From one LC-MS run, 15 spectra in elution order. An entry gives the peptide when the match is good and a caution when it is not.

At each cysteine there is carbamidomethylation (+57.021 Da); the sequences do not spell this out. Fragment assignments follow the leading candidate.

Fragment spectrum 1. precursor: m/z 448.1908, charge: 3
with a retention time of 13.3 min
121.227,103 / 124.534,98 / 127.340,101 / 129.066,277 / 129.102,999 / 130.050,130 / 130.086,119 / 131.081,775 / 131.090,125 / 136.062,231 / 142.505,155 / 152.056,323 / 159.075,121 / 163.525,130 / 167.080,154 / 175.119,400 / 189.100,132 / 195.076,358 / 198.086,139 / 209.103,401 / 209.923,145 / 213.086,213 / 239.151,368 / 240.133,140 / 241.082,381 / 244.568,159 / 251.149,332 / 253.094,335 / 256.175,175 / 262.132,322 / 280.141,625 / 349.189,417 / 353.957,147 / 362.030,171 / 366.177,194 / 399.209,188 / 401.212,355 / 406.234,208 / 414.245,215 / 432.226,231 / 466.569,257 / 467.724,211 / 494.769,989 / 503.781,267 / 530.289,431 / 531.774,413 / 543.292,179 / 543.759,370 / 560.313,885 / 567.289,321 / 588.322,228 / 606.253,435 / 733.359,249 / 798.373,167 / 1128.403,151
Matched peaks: none
Interpretation: unassigned
Neutral mass: 1341.551 Da

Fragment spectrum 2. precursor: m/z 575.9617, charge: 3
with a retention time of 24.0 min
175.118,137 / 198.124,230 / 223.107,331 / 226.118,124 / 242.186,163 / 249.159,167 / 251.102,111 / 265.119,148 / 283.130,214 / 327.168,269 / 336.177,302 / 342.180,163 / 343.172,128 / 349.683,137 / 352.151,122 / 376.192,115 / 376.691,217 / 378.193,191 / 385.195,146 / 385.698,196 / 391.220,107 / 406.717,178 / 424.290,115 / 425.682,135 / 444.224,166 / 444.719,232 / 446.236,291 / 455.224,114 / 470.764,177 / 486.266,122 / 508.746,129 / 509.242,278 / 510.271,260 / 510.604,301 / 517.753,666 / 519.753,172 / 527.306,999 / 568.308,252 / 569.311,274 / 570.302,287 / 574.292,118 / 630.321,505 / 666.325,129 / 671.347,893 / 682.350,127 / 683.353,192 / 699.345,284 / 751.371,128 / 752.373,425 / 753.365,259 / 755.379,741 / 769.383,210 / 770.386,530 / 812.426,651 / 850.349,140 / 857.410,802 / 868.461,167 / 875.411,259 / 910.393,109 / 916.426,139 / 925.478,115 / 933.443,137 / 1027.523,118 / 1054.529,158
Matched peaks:
175.118,y1
327.168,y6-H2O++
336.177,y6++
342.180,y3-NH3
343.172,b3
349.683,b6++
378.193,b7++
446.236,y4
570.302,b5
574.292,y5
671.347,y6
755.379,b7
857.410,y8
868.461,b8
925.478,b9
1027.523,y10
1054.529,b10
Interpretation: RADLNQGIGEPQSPSR isolated at M+1, probability 90%
Elemental formula: C70H117N25O26
Neutral mass: 1724.863 Da (M+1 peak)
Order taken from the database: R1-D3, L4-N5, S13-S15

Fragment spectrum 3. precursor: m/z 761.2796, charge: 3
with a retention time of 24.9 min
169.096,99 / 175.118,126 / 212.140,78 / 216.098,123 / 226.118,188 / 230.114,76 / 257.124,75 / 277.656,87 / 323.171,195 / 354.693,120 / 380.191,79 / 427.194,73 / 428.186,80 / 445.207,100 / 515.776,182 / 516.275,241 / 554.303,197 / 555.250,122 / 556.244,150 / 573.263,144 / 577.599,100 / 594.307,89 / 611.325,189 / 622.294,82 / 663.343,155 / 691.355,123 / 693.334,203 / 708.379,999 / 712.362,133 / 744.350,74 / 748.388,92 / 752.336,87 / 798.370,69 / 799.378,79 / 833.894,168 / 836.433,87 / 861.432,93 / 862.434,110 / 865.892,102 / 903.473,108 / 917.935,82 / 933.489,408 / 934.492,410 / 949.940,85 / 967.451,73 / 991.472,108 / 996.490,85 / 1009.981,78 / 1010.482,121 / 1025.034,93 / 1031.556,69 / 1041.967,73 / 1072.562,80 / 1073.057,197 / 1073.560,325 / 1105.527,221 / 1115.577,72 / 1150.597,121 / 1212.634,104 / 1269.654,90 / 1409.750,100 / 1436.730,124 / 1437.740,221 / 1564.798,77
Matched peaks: none
Interpretation: unidentified
Neutral mass: 2280.817 Da
Some peaks fit a peptide that may have been co-isolated: QTSQQPAGPPAQQRPPPQGGPPQPGPGPQR [z=4] - y1 175.118, b2 230.114, b4 445.207, y5 554.303, b5 573.263, y6 611.325, y7 708.379, b8 798.370, y8 836.433, y9 933.489

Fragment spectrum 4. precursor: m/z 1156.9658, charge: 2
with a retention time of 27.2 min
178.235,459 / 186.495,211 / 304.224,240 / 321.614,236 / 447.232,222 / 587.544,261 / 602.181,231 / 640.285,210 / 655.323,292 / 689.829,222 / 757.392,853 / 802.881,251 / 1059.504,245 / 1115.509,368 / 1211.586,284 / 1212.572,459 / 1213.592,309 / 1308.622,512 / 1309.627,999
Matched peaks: none
Interpretation: unknown
Neutral mass: 2311.917 Da

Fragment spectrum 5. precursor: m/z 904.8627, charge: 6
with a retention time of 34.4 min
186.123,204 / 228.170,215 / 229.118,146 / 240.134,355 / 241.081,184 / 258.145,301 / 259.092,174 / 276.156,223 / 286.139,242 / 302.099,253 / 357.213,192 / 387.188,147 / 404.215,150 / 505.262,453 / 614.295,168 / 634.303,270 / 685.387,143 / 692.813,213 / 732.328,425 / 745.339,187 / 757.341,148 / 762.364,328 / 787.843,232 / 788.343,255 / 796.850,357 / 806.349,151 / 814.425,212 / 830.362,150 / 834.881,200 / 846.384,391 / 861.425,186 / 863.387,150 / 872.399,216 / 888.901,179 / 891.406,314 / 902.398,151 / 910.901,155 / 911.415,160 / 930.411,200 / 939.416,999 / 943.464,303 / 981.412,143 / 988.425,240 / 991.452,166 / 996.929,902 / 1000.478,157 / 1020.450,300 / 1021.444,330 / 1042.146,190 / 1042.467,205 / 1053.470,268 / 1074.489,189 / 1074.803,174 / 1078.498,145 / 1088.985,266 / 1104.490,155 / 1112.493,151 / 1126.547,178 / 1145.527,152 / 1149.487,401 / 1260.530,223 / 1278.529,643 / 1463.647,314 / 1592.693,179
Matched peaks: none
Interpretation: no reliable match
Neutral mass: 5423.133 Da

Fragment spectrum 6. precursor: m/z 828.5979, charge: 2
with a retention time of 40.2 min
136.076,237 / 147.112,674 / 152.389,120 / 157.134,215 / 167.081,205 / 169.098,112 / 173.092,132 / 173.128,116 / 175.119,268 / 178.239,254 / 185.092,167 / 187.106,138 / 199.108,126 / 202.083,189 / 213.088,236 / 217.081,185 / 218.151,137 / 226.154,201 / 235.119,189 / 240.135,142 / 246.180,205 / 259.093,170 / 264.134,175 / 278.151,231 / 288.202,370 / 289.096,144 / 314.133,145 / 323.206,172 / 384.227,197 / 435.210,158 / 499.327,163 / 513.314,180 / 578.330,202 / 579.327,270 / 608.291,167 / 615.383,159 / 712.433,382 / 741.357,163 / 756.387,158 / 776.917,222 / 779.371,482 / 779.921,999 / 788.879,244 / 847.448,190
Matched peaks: none
Interpretation: no reliable match
Neutral mass: 1655.181 Da

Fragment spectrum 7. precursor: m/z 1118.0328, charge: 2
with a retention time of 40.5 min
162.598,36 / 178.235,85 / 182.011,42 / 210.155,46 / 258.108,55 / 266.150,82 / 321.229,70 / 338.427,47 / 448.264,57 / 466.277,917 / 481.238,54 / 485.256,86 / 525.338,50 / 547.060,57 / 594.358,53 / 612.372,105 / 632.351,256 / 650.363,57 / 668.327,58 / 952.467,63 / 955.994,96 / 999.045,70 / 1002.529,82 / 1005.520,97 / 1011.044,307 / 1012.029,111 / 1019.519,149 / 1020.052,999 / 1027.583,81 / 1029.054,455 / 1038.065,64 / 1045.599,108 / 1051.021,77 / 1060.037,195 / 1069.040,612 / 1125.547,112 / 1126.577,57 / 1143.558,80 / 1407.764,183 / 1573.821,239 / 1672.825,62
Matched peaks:
321.229,b3-H2O
448.264,y4-H2O
466.277,y4
525.338,b5
594.358,b6-H2O
612.372,b6
632.351,y6-H2O
650.363,y6
1045.599,y10-H3PO4
1069.040,precursor-H3PO4++
1125.547,y10-H2O
1143.558,y10
Interpretation: KPLSVSPS(+79.97)TDGLRS(+79.97)PSPPPR, probability 20%; alternatively KPLSVSPS(+79.97)TDGLRSPS(+79.97)PPPR, probability 15%; alternatively KPLSVSPSTDGLRS(+79.97)PS(+79.97)PPPR, probability 15%; alternatively KPLSVSPST(+79.97)DGLRS(+79.97)PSPPPR, probability 15%; alternatively something unlisted, probability 35%
Too few site-determining ions to place the modification firmly.
Neutral mass: 2234.051 Da

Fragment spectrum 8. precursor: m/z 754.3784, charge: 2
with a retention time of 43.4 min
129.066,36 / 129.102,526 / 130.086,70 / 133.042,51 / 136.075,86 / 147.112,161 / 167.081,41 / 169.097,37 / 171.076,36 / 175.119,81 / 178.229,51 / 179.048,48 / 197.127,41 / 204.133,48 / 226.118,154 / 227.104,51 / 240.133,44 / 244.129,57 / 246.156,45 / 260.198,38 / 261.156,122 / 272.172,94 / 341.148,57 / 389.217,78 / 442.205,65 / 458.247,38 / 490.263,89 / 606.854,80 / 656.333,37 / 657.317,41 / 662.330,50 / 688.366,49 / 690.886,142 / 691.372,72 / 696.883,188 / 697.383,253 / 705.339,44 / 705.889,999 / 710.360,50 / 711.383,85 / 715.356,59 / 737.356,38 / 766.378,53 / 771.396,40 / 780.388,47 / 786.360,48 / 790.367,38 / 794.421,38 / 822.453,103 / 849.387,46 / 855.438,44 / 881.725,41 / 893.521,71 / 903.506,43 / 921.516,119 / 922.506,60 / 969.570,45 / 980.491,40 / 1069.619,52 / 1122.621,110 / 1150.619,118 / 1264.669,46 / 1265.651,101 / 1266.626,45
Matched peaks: none
Interpretation: no confident match
Neutral mass: 1506.742 Da

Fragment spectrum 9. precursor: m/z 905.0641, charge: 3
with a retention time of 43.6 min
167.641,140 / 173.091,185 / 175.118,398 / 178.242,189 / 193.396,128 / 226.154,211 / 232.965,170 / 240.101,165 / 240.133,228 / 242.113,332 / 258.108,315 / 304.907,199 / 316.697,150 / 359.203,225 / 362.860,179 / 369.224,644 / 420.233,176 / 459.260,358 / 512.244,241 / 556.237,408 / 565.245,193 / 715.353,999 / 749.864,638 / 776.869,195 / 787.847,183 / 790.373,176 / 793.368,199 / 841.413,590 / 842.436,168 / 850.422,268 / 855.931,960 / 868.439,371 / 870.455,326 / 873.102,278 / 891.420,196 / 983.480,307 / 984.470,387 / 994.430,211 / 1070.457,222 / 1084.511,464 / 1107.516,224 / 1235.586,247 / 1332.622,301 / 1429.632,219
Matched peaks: none
Interpretation: no confident match
Neutral mass: 2712.170 Da

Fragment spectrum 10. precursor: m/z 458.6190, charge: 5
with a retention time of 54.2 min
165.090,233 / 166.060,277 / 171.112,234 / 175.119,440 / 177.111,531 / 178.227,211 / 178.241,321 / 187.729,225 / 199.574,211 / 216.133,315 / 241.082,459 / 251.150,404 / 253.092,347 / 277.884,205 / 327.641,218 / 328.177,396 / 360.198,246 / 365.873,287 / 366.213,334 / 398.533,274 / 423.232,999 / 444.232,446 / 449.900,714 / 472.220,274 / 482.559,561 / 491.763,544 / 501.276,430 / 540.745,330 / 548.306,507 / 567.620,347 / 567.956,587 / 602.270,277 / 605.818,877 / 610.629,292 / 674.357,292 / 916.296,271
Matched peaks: none
Interpretation: no peptide assigned
Neutral mass: 2288.059 Da

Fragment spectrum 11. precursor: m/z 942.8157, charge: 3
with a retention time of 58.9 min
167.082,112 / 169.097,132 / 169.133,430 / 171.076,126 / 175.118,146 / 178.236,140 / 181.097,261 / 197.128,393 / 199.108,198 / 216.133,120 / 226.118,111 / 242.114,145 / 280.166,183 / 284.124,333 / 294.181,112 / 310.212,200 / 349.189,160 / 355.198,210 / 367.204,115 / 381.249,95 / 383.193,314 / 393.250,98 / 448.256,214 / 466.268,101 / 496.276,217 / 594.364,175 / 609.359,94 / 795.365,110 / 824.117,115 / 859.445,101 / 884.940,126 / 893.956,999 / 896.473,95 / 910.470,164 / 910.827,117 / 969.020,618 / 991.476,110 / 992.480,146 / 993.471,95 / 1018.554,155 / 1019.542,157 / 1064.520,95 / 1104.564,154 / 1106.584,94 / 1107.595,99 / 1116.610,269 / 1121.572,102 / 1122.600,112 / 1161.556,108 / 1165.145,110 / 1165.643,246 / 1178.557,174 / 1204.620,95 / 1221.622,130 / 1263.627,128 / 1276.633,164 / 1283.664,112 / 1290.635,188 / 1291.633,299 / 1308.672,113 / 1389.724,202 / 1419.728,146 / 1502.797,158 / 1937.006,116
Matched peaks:
171.076,b2-H2O
242.114,b3-H2O
367.204,y6++
969.020,y17++
1018.554,y18++
1107.595,y20-H2O++
1116.610,y20++
1165.145,y21++
1165.643,y21++ M+1
1276.633,b24++
1937.006,y17
Interpretation: TSAAS(+79.97)PPVVPSAEQPRPIVEEELSKK, probability 25%; alternatively TS(+79.97)AASPPVVPSAEQPRPIVEEELSKK, probability 20%; alternatively T(+79.97)SAASPPVVPSAEQPRPIVEEELSKK, probability 15%; alternatively something unlisted, probability 40%
Too few site-determining ions to place the modification firmly.
Neutral mass: 2825.425 Da

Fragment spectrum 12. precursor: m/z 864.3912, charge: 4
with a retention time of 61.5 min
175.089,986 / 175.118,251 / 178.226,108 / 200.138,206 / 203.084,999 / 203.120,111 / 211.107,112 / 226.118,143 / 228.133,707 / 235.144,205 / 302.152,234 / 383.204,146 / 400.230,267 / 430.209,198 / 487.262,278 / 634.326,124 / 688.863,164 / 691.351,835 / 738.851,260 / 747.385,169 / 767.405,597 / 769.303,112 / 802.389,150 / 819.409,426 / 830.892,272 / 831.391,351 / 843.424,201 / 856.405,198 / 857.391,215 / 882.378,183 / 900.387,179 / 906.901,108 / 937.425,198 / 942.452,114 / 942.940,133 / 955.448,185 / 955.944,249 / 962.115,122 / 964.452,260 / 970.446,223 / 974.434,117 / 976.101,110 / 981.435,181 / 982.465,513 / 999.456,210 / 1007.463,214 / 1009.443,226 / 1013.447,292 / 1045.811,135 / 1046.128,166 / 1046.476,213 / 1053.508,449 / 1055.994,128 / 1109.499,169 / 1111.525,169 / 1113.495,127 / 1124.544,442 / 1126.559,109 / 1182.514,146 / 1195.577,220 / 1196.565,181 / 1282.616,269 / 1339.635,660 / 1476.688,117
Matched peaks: none
Interpretation: no peptide assigned
Neutral mass: 3453.536 Da

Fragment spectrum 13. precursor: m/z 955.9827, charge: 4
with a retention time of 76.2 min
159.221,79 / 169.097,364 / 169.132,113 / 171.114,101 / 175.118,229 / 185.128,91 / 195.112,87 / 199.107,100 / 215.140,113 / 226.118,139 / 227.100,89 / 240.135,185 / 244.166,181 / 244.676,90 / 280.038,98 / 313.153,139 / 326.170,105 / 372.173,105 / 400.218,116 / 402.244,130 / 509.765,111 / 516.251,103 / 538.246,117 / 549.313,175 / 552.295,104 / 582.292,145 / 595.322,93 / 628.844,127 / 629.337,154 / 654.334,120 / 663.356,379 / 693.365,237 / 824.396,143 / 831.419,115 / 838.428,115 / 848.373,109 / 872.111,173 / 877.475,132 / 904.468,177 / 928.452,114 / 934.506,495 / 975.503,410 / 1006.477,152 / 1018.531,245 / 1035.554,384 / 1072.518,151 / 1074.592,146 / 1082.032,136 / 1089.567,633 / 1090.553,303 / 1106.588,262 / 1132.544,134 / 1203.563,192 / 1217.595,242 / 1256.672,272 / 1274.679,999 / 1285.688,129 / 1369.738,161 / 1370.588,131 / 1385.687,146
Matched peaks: none
Interpretation: no reliable match
Neutral mass: 3819.902 Da

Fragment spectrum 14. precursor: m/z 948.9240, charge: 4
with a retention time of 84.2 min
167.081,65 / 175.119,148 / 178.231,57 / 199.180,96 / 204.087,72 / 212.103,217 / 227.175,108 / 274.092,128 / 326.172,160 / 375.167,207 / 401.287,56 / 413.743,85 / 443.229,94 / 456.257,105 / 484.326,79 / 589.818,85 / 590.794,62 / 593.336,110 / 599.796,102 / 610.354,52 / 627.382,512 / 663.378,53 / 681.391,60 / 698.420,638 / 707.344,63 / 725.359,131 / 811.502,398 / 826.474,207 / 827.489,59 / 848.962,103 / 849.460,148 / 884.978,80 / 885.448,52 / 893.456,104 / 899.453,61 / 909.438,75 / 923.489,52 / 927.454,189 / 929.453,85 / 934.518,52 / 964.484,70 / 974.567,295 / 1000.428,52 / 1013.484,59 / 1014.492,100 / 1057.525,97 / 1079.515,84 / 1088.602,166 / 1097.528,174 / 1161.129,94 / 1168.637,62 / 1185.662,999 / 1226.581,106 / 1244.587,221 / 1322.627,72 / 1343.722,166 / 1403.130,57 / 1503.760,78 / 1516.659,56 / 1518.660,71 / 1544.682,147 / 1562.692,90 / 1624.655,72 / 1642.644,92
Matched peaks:
175.119,y1
199.180,a2
227.175,b2
413.743,y8++
484.326,y4
663.378,b6-H2O
681.391,b6
826.474,y8
1013.484,y21-H3PO4++
1516.659,y15-H3PO4
Interpretation: LLEPLDLSGGDEDEGEAAGGPRGDNAS(+79.97)PS(+79.97)PSGTPLVR, probability 50%; alternatively something unlisted, probability 50%
Neutral mass: 3791.667 Da

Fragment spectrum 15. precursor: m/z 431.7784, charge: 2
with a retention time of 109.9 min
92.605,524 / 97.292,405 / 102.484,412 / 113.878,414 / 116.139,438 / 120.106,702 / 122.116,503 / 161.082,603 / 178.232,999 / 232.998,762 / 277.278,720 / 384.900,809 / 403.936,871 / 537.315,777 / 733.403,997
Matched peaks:
537.315,y4
Interpretation: LVLKAYR, probability 50%; alternatively something unlisted, probability 50%
Neutral mass: 861.542 Da

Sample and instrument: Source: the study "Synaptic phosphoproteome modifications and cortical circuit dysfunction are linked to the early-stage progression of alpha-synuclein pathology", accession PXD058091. Sample source (organism): Mus musculus. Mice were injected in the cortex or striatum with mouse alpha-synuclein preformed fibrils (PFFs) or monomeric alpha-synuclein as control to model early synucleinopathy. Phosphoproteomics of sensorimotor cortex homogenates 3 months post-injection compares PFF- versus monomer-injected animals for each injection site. The sample: strain: C57; material: sensorimotor cortex homogenate; treatment: alpha-synuclein preformed fibrils; time: 3 months post-injection; extract: phosphopeptide enrichment (PolyMAC). The peptides result from digestion with trypsin. For these measurements the instrument was Orbitrap Fusion Lumos and fragmentation was done by HCD.